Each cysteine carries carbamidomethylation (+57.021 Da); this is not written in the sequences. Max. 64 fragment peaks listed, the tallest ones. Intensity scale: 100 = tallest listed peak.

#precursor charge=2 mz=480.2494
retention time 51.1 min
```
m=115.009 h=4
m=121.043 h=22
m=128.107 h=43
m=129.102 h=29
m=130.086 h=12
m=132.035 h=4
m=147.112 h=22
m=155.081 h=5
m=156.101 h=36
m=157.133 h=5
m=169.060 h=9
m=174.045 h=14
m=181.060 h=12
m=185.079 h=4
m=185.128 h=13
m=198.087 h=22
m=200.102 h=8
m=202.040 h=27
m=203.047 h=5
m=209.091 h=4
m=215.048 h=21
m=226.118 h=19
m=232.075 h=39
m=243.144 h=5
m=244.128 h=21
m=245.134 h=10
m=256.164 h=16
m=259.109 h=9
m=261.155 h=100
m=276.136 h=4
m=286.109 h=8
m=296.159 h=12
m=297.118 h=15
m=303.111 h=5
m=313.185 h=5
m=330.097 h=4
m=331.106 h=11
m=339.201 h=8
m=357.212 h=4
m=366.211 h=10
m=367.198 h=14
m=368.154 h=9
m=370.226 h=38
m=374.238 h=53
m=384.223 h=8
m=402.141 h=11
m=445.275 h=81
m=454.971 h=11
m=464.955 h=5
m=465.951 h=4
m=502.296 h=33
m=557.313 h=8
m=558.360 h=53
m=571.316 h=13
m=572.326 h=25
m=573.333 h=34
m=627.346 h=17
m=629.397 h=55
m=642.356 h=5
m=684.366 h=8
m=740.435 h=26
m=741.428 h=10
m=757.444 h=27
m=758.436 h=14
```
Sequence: [Acetyl]-CQALAINK
Match confidence: almost certain, 99%
Modifications: acetylation on the N-terminus
Formula: C40H70N12O13S
Theoretical neutral mass: 958.4906 Da
Explained intensity: 48%
Protein: DNA-3-methyladenine glycosylase (MPG, P29372)
Location: 222-229
Measured neutral mass: 958.484 Da
Residues the ladder does not order: none
Explained peaks:
```
m=115.009 h=4 ?
m=121.043 h=22 ?
m=128.107 h=43 ?
m=129.102 h=29 y1-H2O
m=130.086 h=12 y1-NH3
m=132.035 h=4 ?
m=147.112 h=22 y1
m=155.081 h=5 ?
m=156.101 h=36 ?
m=157.133 h=5 int(AL-CO)
m=169.060 h=9 ?
m=174.045 h=14 ?
m=181.060 h=12 ?
m=185.079 h=4 ?
m=185.128 h=13 int(AL)
m=198.087 h=22 ?
m=200.102 h=8 int(QA)
m=202.040 h=27 ?
m=203.047 h=5 b1
m=209.091 h=4 ?
m=215.048 h=21 ?
m=226.118 h=19 ?
m=232.075 h=39 ?
m=243.144 h=5 y2-H2O
m=244.128 h=21 y2-NH3
m=245.134 h=10 ?
m=256.164 h=16 int(ALA)
m=259.109 h=9 ?
m=261.155 h=100 y2
m=276.136 h=4 ?
m=286.109 h=8 ?
m=296.159 h=12 ?
m=297.118 h=15 ?
m=303.111 h=5 a2
m=313.185 h=5 int(QAL)
m=330.097 h=4 ?
m=331.106 h=11 b2
m=339.201 h=8 ?
m=357.212 h=4 y3-NH3
m=366.211 h=10 ?
m=367.198 h=14 ?
m=368.154 h=9 ?
m=370.226 h=38 ?
m=374.238 h=53 y3
m=384.223 h=8 int(QALA)
m=402.141 h=11 b3
m=445.275 h=81 y4
m=454.971 h=11 ?
m=464.955 h=5 ?
m=465.951 h=4 ?
m=502.296 h=33 ?
m=557.313 h=8 ?
m=558.360 h=53 y5
m=571.316 h=13 ?
m=572.326 h=25 ?
m=573.333 h=34 ?
m=627.346 h=17 ?
m=629.397 h=55 y6
m=642.356 h=5 ?
m=684.366 h=8 ?
m=740.435 h=26 y7-NH3
m=741.428 h=10 ?
m=757.444 h=27 y7
m=758.436 h=14 ?
```

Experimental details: The sample was sourced from Homo sapiens. Fragmentation mode: HCD.